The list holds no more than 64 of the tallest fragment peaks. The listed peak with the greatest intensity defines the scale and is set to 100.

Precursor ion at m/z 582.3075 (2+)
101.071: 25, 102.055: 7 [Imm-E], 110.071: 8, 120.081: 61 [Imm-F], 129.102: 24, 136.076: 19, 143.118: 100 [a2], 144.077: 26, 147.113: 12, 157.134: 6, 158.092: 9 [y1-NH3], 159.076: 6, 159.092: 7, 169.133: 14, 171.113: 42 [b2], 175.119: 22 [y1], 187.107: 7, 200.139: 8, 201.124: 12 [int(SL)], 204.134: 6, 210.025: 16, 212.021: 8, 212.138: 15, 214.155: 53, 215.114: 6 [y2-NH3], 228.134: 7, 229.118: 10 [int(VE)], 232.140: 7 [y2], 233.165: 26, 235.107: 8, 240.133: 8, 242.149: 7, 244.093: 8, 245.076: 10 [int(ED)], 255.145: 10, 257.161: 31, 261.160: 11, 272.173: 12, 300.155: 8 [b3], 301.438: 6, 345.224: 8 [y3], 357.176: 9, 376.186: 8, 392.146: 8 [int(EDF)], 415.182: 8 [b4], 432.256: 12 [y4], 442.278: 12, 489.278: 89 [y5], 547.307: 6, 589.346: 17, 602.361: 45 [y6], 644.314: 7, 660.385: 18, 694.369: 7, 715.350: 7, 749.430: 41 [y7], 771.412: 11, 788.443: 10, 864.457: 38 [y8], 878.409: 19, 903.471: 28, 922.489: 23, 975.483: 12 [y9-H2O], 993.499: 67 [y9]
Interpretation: AVEDFLGSLGR
Posterior probability: 99%
Alternative assignments: none close
Elemental formula: C51H82N14O17 | Theoretical neutral mass: 1162.5982 Da | Precursor error: +1.9 ppm | Matched intensity: 52% | Protein: Presequence protease, mitochondrial (PITRM1, A0A9L0SK33) | Residues: 794-804 | Precursor neutral mass: 1162.600 Da | Order not fixed by the main ion series: A1-V2
Probably co-isolated: LFDQAFGLPR (2+, m/z 582.32): b2 261.160, y2 272.173, b3 376.186, y4 442.278, y5 589.346, y6 660.385, y7 788.443, y8 903.471

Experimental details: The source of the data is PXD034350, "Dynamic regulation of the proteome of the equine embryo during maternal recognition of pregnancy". The origin of the sample is Equus caballus. Recorded for this sample: material: embryo (conceptus). Protein cleavage by trypsin. The spectra come from Q Exactive HF, and fragmentation was by HCD.